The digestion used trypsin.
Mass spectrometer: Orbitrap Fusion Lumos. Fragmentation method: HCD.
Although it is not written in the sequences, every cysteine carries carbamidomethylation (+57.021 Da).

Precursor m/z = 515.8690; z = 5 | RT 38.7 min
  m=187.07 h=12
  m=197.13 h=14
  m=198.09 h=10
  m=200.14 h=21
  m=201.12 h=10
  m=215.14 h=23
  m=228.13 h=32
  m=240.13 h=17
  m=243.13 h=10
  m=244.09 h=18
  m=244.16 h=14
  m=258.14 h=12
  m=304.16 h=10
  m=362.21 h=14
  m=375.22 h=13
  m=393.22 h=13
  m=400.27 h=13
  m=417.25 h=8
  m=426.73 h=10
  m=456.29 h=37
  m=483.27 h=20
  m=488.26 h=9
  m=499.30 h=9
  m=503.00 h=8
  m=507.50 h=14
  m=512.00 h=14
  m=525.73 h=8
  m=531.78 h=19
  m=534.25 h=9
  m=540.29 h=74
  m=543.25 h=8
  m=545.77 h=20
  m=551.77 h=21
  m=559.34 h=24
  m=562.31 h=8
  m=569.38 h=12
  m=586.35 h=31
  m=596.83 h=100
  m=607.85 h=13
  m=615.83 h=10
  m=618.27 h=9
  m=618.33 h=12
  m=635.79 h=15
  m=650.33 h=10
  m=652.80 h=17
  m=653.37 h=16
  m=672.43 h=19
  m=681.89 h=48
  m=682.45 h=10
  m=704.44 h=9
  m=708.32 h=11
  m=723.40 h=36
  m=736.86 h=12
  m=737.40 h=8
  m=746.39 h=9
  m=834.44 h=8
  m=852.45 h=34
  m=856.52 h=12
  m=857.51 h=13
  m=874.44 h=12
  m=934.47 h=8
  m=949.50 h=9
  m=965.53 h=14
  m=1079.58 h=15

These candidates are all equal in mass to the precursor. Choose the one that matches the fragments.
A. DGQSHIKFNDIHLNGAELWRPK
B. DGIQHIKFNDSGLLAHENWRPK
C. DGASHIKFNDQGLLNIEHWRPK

C (DGASHIKFNDQGLLNIEHWRPK). Totals of matched b and y ions: 4 for A, 3 for B and 17 for C.

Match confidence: very high
Assignments: 244.16 y2 | 400.27 y3 | 586.35 y4 | 723.40 y5 | 362.21 y5^2+ | 852.45 y6 | 426.73 y6^2+ | 965.53 y7 | 483.27 y7^2+ | 1079.58 y8 | 540.29 y8^2+ | 596.83 y9^2+ | 653.37 y10^2+ | 681.89 y11^2+ | 244.09 b3 | 543.25 b10^2+ | 635.79 b12^2+ | 834.44 y6-H2O | 531.78 y8-NH3^2+ | 737.40 y12-NH3^2+ | 534.25 b10-H2O^2+ | 200.14 int. LN-CO | 215.14 int. IE-CO | 228.13 int. LN | 243.13 int. IE